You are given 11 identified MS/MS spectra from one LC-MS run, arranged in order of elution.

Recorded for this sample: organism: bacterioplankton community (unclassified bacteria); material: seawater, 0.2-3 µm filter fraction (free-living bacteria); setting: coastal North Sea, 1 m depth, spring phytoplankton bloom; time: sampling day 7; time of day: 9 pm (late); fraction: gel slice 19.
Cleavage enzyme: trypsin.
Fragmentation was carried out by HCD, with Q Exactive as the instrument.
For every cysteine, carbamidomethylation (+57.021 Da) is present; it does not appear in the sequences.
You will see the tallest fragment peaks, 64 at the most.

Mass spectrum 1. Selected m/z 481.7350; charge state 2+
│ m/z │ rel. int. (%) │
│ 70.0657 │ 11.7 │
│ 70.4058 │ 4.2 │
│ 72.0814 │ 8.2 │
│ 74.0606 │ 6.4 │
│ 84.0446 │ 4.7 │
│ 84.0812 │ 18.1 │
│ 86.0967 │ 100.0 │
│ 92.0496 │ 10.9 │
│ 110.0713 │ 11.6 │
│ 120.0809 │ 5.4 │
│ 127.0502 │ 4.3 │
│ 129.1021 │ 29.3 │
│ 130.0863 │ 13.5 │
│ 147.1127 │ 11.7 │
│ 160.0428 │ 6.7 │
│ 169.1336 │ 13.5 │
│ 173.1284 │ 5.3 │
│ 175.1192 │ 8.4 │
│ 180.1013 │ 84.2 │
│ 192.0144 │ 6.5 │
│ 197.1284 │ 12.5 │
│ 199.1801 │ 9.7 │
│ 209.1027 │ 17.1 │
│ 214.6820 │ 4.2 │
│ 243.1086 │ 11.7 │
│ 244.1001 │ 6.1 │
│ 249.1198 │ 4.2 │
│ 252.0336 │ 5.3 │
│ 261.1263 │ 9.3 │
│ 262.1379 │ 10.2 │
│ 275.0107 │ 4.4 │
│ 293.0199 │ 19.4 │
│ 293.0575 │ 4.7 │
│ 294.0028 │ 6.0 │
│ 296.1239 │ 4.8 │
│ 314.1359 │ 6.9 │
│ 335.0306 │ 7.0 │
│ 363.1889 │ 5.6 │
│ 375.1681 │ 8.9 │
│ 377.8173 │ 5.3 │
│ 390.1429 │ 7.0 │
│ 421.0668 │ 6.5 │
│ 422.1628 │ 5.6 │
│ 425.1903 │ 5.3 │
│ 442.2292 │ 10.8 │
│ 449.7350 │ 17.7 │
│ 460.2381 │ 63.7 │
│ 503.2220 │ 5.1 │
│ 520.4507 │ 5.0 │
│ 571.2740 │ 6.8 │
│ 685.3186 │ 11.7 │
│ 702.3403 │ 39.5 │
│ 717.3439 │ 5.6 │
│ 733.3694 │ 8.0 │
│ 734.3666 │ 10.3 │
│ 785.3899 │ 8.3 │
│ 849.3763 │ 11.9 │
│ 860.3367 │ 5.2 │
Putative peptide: LM(ox)NQPTDK, secure, 99%
Formula: C39H67N11O15S | Cleavages seen: 7 of 7 | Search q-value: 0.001 | Specificity: one end was not made by the enzyme
Fragment matches: 70.0657 [P immonium]; 74.0606 [T immonium]; 84.0446 [Q-NH3 immonium]; 84.0812 [K-NH3 immonium]; 86.0967 [L/I immonium]; 129.1021 [y1-H2O]; 130.0863 [y1-NH3]; 147.1127 [y1]; 197.1284 [b2-CH4SO]; 243.1086 [internal-NQ]; 261.1263 [b2]; 262.1379 [y2]; 296.1239 [internal-PTD-H2O]; 314.1359 [internal-PTD]; 363.1889 [y3]; 375.1681 [b3]; 390.1429 [internal-M(ox)NQ]; 425.1903 [y7^2]; 442.2292 [y4-H2O]; 449.7350 [precursor-CH4SO^2]; 460.2381 [y4]; 503.2220 [b4]; 571.2740 [y5-NH3]; 685.3186 [y6-NH3]; 702.3403 [y6]; 849.3763 [y7]

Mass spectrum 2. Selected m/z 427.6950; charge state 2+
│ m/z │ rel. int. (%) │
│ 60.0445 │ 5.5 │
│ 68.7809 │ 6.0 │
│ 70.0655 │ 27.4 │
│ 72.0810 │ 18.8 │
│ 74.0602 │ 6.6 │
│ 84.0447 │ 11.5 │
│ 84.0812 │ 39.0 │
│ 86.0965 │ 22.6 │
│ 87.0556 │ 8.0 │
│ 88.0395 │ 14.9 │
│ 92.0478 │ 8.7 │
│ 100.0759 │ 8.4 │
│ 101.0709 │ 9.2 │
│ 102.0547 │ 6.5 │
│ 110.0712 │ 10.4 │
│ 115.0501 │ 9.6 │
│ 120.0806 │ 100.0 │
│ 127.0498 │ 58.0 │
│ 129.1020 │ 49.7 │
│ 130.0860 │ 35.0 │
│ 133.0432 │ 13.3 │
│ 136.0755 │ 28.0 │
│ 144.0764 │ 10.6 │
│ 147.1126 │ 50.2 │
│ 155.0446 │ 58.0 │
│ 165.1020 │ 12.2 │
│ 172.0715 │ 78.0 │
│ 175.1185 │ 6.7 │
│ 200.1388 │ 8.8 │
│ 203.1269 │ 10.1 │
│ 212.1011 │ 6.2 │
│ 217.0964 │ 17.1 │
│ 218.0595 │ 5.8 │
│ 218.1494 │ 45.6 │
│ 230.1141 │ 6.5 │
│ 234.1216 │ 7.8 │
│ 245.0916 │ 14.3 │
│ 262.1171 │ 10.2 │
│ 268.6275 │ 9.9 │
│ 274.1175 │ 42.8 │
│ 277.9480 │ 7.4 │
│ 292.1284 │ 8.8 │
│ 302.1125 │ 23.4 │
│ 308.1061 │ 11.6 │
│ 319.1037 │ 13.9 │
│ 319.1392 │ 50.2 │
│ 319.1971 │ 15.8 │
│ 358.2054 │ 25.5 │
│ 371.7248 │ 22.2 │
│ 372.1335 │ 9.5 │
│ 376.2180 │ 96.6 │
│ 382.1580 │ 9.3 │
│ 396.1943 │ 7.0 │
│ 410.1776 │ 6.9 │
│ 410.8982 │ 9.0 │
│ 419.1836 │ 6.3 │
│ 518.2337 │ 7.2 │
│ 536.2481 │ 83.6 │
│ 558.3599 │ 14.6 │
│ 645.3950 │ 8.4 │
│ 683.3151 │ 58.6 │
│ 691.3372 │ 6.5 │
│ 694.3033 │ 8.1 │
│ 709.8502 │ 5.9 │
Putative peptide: GNFCGTAK, secure, 99%
Formula: C35H55N11O12S | Cleavages seen: 6 of 7 | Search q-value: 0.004 | Specificity: one end was not made by the enzyme
Fragment matches: 74.0602 [T immonium]; 84.0812 [K-NH3 immonium]; 87.0556 [N immonium]; 120.0806 [F immonium]; 129.1020 [y1-H2O]; 130.0860 [y1-NH3]; 133.0432 [C(cam) immonium]; 144.0764 [a2]; 147.1126 [y1]; 155.0446 [b2-NH3]; 172.0715 [b2]; 200.1388 [y2-H2O]; 212.1011 [internal-GTA-H2O]; 218.0595 [internal-CG]; 218.1494 [y2]; 230.1141 [internal-GTA]; 234.1216 [internal-NF-CO]; 262.1171 [internal-NF]; 268.6275 [y5^2]; 302.1125 [b3-NH3]; 308.1061 [internal-FC]; 319.1037 [internal-CGT]; 319.1392 [b3]; 319.1971 [y3]; 358.2054 [y4-H2O]; 376.2180 [y4]; 419.1836 [precursor-NH3^2]; 518.2337 [y5-H2O]; 536.2481 [y5]; 683.3151 [y6]

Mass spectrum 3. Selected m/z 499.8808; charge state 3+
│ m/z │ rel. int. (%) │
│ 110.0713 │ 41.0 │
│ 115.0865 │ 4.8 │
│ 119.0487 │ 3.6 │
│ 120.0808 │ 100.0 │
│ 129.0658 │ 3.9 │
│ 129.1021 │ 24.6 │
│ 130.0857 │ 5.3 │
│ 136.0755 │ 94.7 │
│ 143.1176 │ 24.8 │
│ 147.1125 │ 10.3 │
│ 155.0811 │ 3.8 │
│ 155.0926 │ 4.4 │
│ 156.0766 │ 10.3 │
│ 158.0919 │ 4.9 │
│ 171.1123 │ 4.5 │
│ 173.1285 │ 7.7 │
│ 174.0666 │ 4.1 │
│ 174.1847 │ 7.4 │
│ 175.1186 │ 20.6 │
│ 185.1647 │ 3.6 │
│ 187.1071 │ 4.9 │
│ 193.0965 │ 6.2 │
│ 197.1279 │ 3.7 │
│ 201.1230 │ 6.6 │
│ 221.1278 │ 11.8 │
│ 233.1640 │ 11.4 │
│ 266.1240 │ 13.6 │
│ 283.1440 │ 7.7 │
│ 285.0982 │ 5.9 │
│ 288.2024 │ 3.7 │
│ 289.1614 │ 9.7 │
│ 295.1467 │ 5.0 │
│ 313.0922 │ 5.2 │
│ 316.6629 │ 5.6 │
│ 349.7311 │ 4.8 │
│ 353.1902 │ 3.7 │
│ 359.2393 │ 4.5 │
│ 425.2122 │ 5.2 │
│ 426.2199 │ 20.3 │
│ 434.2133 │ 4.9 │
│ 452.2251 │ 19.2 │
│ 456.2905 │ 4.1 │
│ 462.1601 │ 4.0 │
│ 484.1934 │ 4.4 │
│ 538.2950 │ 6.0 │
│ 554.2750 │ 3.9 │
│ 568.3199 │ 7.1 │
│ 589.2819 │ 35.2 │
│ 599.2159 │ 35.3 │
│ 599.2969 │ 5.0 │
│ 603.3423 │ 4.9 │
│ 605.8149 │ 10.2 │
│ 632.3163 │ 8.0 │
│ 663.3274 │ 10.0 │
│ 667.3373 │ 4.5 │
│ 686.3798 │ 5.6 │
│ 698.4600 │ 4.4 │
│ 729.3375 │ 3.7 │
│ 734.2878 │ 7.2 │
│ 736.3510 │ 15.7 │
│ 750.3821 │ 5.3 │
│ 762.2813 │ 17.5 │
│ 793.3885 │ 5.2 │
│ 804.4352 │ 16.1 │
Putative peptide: HQW(diox)DYFYNRH, probable, 90%
Formula: C69H84N20O19 | Cleavages seen: 7 of 9 | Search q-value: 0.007
Fragment matches: 110.0713 [H immonium]; 120.0808 [F immonium]; 136.0755 [Y immonium]; 156.0766 [y1]; 266.1240 [b2]; 295.1467 [y4^2]; 426.2199 [y3]; 434.2133 [internal-YNR]; 462.1601 [internal-QW(diox)D]; 484.1934 [b3]; 589.2819 [y4]; 599.2159 [b4]; 734.2878 [a5]; 736.3510 [y5]; 762.2813 [b5]

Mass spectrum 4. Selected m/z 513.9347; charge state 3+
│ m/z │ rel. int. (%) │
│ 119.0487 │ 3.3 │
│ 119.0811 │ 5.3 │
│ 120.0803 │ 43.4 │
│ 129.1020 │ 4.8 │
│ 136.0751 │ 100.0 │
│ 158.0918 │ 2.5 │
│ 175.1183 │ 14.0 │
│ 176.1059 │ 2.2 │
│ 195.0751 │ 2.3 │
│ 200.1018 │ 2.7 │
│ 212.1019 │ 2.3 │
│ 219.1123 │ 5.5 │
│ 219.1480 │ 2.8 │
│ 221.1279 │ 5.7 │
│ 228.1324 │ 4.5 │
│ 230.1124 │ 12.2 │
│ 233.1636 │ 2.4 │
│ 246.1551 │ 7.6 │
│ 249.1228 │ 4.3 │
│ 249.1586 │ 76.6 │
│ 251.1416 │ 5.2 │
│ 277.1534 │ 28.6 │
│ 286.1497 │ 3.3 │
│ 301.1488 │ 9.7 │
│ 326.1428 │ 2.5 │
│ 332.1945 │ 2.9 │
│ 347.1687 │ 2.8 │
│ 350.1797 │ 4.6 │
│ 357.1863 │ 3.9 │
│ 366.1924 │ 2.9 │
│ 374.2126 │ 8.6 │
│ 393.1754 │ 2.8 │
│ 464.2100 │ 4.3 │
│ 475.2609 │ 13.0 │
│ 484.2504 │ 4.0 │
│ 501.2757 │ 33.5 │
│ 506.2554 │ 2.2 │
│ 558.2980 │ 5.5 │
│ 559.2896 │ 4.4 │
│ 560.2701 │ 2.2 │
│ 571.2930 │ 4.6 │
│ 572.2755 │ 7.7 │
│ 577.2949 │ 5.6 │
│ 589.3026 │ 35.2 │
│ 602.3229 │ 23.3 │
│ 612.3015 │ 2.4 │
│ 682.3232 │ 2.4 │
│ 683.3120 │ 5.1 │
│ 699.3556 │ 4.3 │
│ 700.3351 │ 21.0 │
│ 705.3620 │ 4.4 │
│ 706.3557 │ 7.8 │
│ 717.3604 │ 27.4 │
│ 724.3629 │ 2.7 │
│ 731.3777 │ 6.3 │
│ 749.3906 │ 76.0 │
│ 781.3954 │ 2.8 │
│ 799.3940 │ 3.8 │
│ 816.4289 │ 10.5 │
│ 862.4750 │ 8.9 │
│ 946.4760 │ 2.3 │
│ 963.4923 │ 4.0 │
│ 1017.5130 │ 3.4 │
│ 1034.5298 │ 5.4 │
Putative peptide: LYTQAFVQNTQAR, secure, 99%
Formula: C68H106N20O21 | Cleavages seen: 10 of 12 | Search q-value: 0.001 | Specificity: one end was not made by the enzyme
Fragment matches: 120.0803 [F immonium]; 136.0751 [Y immonium]; 158.0918 [y1-NH3]; 175.1183 [y1]; 200.1018 [internal-QA]; 212.1019 [internal-TQ-H2O]; 219.1123 [internal-AF]; 228.1324 [internal-VQ]; 230.1124 [internal-TQ]; 246.1551 [y2]; 249.1586 [a2]; 277.1534 [b2]; 286.1497 [y5-H2O^2]; 301.1488 [internal-TQA]; 347.1687 [internal-QAF]; 350.1797 [y6-H2O^2]; 357.1863 [y3-NH3]; 374.2126 [y3]; 393.1754 [internal-YTQ]; 464.2100 [internal-YTQA]; 475.2609 [y4]; 506.2554 [b4]; 559.2896 [b5-H2O]; 560.2701 [b5-NH3]; 571.2930 [y5-H2O]; 572.2755 [y5-NH3]; 577.2949 [b5]; 589.3026 [y5]; 699.3556 [y6-H2O]; 700.3351 [y6-NH3]; 706.3557 [b6-H2O]; 717.3604 [y6]; 724.3629 [b6]; 799.3940 [y7-NH3]; 816.4289 [y7]; 946.4760 [y8-NH3]; 963.4923 [y8]; 1017.5130 [y9-NH3]; 1034.5298 [y9]

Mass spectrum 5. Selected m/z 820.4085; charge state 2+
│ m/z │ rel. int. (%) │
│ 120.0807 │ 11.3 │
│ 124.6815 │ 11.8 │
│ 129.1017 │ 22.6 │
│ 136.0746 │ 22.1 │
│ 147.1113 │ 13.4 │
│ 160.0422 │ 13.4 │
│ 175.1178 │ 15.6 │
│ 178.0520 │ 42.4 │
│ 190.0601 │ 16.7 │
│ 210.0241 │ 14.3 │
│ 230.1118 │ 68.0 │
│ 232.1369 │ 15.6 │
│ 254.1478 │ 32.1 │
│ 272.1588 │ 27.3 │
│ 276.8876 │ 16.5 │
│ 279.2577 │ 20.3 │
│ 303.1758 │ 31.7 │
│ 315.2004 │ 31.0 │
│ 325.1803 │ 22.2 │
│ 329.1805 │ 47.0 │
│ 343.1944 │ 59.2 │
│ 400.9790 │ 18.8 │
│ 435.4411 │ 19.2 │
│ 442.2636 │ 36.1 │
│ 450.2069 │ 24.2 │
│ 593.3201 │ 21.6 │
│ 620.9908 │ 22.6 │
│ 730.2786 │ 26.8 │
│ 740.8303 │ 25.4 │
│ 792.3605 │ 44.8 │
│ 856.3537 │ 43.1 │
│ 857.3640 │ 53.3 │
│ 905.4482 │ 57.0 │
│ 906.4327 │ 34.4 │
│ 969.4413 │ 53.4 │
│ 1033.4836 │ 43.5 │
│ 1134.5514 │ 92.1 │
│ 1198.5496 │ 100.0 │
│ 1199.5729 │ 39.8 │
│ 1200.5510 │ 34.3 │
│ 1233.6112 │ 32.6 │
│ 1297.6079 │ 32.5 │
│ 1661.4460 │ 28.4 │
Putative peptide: LTGAVTQLYNEM(ox)AGR, secure, 99%
Formula: C69H114N20O24S | Cleavages seen: 9 of 14 | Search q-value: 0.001 | Specificity: one end was not made by the enzyme
Fragment matches: 136.0746 [Y immonium]; 175.1178 [y1]; 230.1118 [internal-TGA]; 232.1369 [y2]; 254.1478 [b3-H2O]; 272.1588 [b3]; 303.1758 [y3]; 315.2004 [a4]; 325.1803 [b4-H2O]; 329.1805 [internal-VTQ]; 343.1944 [b4]; 442.2636 [b5]; 450.2069 [y4]; 792.3605 [y7-CH4SO]; 856.3537 [y7]; 969.4413 [y8]; 1134.5514 [y10-CH4SO]; 1198.5496 [y10]; 1233.6112 [y11-CH4SO]; 1297.6079 [y11]

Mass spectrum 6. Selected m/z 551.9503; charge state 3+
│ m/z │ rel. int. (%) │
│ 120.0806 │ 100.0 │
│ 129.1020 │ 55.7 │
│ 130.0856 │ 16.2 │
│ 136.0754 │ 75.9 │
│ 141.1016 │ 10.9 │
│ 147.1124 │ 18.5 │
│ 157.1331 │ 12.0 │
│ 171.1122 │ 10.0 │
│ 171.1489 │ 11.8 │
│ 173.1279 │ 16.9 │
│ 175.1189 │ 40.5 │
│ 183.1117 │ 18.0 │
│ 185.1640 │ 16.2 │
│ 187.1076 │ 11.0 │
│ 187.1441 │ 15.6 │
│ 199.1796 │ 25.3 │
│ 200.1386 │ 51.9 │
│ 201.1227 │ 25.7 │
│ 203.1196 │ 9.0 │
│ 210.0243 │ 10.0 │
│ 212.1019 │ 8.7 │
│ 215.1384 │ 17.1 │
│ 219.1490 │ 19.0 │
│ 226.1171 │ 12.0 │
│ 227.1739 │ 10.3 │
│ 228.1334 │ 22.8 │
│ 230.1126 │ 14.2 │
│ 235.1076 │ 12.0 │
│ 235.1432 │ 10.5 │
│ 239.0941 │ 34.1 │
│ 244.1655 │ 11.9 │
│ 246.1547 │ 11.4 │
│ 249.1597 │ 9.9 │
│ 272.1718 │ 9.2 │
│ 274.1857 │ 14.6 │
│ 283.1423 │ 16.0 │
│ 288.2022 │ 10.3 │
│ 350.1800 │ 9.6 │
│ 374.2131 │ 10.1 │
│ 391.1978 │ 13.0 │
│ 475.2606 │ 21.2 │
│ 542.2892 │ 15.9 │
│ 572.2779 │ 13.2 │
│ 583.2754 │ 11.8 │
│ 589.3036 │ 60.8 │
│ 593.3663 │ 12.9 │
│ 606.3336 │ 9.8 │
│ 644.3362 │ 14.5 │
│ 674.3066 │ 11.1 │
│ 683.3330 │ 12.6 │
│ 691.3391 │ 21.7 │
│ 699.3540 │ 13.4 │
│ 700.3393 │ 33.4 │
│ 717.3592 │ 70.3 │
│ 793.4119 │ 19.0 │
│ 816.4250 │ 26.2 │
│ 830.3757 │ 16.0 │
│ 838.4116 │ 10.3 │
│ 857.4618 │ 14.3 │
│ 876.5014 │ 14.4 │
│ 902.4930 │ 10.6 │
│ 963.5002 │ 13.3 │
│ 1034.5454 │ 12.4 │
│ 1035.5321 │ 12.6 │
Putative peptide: NLYTQAFVQNTQAR, secure, 99%
Formula: C72H112N22O23 | Cleavages seen: 11 of 13 | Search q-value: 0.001 | Specificity: one end was not made by the enzyme
Fragment matches: 120.0806 [F immonium]; 136.0754 [Y immonium]; 175.1189 [y1]; 200.1386 [a2]; 212.1019 [internal-TQ-H2O]; 228.1334 [b2]; 230.1126 [internal-TQ]; 246.1547 [y2]; 350.1800 [y6-H2O^2]; 374.2131 [y3]; 391.1978 [b3]; 475.2606 [y4]; 572.2779 [y5-NH3]; 589.3036 [y5]; 674.3066 [b6-NH3]; 691.3391 [b6]; 699.3540 [y6-H2O]; 700.3393 [y6-NH3]; 717.3592 [y6]; 816.4250 [y7]; 838.4116 [b7]; 963.5002 [y8]; 1034.5454 [y9]

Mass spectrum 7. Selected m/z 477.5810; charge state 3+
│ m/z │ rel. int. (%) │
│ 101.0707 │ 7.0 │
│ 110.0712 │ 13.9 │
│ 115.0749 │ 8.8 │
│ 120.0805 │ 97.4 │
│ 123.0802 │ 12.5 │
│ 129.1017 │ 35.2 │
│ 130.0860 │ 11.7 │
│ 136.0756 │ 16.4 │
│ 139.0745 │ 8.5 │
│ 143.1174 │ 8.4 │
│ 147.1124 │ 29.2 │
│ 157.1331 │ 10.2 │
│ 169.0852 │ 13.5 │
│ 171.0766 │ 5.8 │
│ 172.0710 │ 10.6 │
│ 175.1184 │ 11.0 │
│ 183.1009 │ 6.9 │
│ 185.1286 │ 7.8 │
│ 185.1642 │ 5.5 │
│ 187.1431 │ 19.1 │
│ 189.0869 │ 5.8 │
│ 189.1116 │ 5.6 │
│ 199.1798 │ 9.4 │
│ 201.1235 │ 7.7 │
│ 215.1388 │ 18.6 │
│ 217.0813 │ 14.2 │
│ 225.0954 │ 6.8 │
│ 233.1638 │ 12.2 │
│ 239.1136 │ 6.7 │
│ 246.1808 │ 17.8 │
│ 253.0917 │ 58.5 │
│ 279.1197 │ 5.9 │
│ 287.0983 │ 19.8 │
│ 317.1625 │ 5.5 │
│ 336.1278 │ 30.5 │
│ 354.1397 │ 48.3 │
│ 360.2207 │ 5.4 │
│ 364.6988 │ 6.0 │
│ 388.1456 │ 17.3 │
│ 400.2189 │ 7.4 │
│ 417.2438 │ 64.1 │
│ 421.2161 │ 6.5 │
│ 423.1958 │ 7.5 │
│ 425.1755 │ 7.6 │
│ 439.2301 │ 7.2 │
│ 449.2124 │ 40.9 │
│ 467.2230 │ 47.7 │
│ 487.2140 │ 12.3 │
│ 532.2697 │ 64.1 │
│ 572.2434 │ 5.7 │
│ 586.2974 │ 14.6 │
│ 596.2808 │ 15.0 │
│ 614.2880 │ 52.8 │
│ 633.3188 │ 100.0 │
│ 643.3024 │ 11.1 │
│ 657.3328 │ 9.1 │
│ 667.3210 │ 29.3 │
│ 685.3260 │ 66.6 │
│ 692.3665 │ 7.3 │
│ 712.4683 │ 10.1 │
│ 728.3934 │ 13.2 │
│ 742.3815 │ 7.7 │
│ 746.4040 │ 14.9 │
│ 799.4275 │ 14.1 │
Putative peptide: DHTLFALSDGKVQ, secure, 99%
Formula: C63H99N17O21 | Cleavages seen: 6 of 12 | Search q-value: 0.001 | Specificity: one end was not made by the enzyme
Fragment matches: 101.0707 [Q immonium]; 110.0712 [H immonium]; 120.0805 [F immonium]; 157.1331 [internal-AL-CO]; 185.1286 [internal-AL]; 187.1431 [internal-TL-CO]; 201.1235 [internal-LS]; 215.1388 [internal-TL]; 225.0954 [a2]; 239.1136 [internal-HT]; 253.0917 [b2]; 317.1625 [y6^2]; 336.1278 [b3-H2O]; 354.1397 [b3]; 364.6988 [y7-H2O^2]; 400.2189 [y8-H2O^2]; 439.2301 [a4]; 449.2124 [b4-H2O]; 467.2230 [b4]; 586.2974 [a5]; 596.2808 [b5-H2O]; 614.2880 [b5]; 633.3188 [y6]; 657.3328 [a6]; 667.3210 [b6-H2O]; 685.3260 [b6]; 728.3934 [y7-H2O]; 746.4040 [y7]; 799.4275 [y8-H2O]

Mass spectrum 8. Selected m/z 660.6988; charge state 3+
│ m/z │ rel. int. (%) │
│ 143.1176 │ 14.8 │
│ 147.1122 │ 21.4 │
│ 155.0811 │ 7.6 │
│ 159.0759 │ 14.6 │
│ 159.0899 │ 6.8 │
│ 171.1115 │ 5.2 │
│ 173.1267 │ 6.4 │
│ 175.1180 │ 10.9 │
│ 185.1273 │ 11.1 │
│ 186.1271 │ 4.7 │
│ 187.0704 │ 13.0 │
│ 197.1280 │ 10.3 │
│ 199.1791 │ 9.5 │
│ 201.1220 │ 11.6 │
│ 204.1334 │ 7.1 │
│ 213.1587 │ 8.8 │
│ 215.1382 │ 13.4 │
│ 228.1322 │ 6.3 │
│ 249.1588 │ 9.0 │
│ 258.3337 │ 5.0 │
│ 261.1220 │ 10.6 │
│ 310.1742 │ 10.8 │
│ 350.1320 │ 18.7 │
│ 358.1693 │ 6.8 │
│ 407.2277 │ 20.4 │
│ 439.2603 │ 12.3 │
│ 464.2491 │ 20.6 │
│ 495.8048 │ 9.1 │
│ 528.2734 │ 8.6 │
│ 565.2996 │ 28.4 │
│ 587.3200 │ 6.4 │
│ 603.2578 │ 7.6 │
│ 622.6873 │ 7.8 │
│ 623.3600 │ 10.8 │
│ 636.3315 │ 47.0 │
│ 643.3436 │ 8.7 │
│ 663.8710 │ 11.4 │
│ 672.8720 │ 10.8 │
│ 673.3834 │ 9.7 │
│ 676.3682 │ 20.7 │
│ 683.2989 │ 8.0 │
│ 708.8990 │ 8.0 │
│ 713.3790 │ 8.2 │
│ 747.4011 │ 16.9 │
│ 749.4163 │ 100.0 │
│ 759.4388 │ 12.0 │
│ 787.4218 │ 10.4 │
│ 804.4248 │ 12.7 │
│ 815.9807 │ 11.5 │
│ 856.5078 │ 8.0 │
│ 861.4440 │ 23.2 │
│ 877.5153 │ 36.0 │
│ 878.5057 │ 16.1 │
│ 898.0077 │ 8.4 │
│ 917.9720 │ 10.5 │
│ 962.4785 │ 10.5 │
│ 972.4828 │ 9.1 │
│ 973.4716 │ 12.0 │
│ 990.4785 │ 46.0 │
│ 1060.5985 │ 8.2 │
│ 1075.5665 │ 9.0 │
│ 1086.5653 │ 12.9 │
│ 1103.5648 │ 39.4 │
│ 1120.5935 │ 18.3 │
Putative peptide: DAYLK(me)AANELKLATGPYK, probable, 90%
Formula: C91H146N22O27 | Cleavages seen: 15 of 17 | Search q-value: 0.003
Fragment matches: 147.1122 [y1]; 155.0811 [internal-GP]; 159.0759 [a2]; 185.1273 [internal-LA]; 187.0704 [b2]; 261.1220 [internal-PY]; 310.1742 [y2]; 350.1320 [b3]; 407.2277 [y3]; 439.2603 [y8^2]; 464.2491 [y4]; 495.8048 [y9^2]; 565.2996 [y5]; 587.3200 [b5-H2O]; 636.3315 [y6]; 663.8710 [b12-H2O^2]; 672.8720 [b12^2]; 676.3682 [b6]; 747.4011 [b7]; 749.4163 [y7]; 759.4388 [y14^2]; 787.4218 [b15^2]; 815.9807 [y15^2]; 861.4440 [b8]; 877.5153 [y8]; 972.4828 [b9-H2O]; 973.4716 [b9-NH3]; 990.4785 [b9]; 1086.5653 [b10-NH3]; 1103.5648 [b10]

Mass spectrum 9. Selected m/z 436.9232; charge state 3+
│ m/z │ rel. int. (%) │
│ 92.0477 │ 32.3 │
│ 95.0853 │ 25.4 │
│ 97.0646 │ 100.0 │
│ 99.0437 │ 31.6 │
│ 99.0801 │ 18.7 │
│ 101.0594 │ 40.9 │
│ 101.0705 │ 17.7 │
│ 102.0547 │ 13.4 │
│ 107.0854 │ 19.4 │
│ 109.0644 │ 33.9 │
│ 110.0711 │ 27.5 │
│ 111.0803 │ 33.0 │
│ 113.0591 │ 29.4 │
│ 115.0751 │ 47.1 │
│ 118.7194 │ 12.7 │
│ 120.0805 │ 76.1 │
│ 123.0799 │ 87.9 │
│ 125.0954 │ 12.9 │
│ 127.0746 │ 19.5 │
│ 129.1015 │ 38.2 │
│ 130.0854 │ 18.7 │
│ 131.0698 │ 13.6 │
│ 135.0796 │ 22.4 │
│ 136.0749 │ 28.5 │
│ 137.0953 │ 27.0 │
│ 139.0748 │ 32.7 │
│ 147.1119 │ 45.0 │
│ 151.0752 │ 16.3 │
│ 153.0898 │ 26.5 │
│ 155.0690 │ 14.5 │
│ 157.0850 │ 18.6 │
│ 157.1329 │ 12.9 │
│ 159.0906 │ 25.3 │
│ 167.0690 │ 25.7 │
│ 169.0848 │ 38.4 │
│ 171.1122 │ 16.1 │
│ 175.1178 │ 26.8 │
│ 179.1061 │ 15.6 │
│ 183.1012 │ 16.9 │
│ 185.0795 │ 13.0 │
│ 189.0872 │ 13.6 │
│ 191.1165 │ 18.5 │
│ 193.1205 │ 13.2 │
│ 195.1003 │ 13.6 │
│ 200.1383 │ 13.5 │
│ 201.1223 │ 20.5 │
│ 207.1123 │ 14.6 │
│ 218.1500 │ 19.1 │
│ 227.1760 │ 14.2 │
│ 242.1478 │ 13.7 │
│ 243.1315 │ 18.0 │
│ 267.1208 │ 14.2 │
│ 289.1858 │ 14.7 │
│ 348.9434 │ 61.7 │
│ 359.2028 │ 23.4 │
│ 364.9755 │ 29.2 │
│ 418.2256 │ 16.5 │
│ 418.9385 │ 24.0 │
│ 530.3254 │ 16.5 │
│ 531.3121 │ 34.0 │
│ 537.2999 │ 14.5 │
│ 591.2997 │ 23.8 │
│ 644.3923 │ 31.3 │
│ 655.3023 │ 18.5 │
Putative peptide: TPPAAVQLLEAAK, probable, 90%
Formula: C59H101N15O18 | Cleavages seen: 7 of 12 | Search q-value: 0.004
Fragment matches: 101.0705 [Q immonium]; 102.0547 [E immonium]; 129.1015 [y1-H2O]; 130.0854 [y1-NH3]; 147.1119 [y1]; 171.1122 [a2]; 200.1383 [y2-H2O]; 201.1223 [y2-NH3]; 218.1500 [y2]; 289.1858 [y3]; 418.2256 [y4]; 531.3121 [y5]; 537.2999 [b6]; 644.3923 [y6]

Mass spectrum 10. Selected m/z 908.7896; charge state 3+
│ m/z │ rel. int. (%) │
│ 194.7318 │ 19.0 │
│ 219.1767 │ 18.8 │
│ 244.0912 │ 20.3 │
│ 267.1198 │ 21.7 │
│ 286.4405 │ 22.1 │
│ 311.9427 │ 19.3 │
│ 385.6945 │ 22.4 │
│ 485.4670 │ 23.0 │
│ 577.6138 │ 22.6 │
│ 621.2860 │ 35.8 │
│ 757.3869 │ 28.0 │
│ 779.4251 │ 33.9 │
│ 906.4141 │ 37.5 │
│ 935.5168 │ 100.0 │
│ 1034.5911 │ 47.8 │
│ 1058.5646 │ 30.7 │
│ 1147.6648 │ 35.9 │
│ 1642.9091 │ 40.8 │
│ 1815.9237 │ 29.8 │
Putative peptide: YTEQVADVPAGNTCALVGVDQYLLK, probable, 90%
Formula: C120H190N30O40S | Cleavages seen: 6 of 24 | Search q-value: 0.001
Fragment matches: 244.0912 [internal-DQ]; 621.2860 [b5]; 779.4251 [y6]; 906.4141 [b8]; 935.5168 [y8]; 1034.5911 [y9]; 1147.6648 [y10]

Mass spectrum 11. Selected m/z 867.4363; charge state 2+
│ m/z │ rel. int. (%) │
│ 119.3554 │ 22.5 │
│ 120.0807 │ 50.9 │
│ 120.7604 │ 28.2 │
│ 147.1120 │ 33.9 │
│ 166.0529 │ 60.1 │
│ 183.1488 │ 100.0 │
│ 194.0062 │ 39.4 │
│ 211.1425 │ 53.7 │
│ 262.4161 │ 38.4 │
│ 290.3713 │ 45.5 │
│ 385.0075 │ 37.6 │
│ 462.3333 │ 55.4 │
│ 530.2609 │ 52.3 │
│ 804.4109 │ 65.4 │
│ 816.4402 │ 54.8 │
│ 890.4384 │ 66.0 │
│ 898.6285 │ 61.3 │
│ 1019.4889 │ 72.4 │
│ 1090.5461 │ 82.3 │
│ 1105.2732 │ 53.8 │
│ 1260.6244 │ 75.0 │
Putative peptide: FDPLGLAESGDLEELK at M+1, probable, 90%
Formula: C77H121N17O28 | Cleavages seen: 5 of 15 | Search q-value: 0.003
Fragment matches: 120.0807 [F immonium]; 147.1120 [y1]; 530.2609 [b5]; 890.4384 [y8]; 1019.4889 [y9]; 1260.6244 [y12]